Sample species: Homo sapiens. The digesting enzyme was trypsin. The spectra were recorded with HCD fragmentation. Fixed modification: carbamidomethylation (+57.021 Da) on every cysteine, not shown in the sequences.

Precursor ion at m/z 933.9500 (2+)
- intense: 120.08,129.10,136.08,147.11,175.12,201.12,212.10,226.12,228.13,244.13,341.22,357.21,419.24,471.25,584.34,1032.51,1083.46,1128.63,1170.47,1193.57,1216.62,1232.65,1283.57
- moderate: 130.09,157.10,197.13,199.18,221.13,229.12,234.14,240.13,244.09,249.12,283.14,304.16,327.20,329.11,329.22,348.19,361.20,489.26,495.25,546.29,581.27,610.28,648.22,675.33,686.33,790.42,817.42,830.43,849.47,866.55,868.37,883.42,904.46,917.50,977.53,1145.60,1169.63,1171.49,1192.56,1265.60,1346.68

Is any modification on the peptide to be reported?
Yes (carbamylation on the N-terminus).

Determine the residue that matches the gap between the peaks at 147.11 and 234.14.
Observed difference: 87.03. Matching residue: serine (S). Residue mass: 87.03.

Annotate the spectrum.
147.11 y1 +K, 234.14 y2 +S, 348.19 y3 +N, 495.25 y4 +F, 610.28 y5 +D, 1083.46 y9, 1283.57 y11 +LS, 244.13 b2 +[Carbamyl]-SL, 357.21 b3 +L, 471.25 b4 +N, 584.34 b5 +L, 129.10 y1-H2O, 130.09 y1-NH3, 226.12 b2-H2O, 329.22 a3, 341.22 int LLN, 120.08 immonium F

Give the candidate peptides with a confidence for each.
[Carbamyl]-SLLNLLSSQEEDFNSK (prob. 99%)

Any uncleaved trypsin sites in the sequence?
No.

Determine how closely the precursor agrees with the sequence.
Expected m/z 933.9576; deviation -8.2 ppm.

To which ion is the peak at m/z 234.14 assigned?
m/z 234.14 is y2: the last 2 residues (SK), charge 1+.